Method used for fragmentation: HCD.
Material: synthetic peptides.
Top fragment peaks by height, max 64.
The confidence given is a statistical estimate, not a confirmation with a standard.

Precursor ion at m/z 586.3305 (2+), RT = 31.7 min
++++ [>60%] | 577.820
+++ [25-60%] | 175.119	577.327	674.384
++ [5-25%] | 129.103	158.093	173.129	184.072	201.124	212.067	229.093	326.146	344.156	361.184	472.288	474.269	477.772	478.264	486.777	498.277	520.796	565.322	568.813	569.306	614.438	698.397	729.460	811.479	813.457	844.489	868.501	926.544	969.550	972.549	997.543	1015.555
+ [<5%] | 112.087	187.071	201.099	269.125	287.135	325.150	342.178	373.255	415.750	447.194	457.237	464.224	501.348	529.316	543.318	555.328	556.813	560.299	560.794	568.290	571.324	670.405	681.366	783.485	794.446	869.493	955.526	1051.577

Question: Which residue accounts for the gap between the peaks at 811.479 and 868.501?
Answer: The difference is 57.022, which corresponds to glycine (G), residue mass 57.021.

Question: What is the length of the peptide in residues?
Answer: Peptide length = 10 residues.

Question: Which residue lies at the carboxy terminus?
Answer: Arginine (R).

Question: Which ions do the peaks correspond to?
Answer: y1+ +R at 175.119, y3+ +GE at 361.184, y4+ +L at 474.269, y6+ +SL at 674.384, y7++ +R at 415.750, y8++ +L at 472.288, b2+ +NN at 229.093, b3+ +L at 342.178, b4+ +R at 498.277, b6+ +SL at 698.397, b7+ +L at 811.479, b8+ +G at 868.501, b9+ +E at 997.543, y1-NH3+ at 158.093, y2-NH3+ at 287.135, y3-NH3+ at 344.156, y4-NH3+ at 457.237, y7-NH3+ at 813.457, y8-NH3+ at 926.544, y9-NH3++ at 520.796, b2-NH3+ at 212.067, b3-NH3+ at 325.150, b5-NH3+ at 568.290, b6-NH3+ at 681.366, b7-NH3+ at 794.446, a2+ at 201.099, a6+ at 670.405, a7+ at 783.485, a9+ at 969.550, parent-H2O++ at 577.327, parent-NH3++ at 577.820, int SL-CO at 173.129, int GE at 187.071, int SL at 201.124, immonium R-NH3 at 112.087

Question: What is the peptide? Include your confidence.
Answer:
1) NNLRSLLGER | 99%

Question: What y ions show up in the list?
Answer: y1, y3, y4, y6, y7 and y8.

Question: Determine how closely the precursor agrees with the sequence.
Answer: Against the calculated m/z of 586.3307, the error is -0.4 ppm.

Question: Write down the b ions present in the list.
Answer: b2, b3, b4, b6, b7, b8 and b9.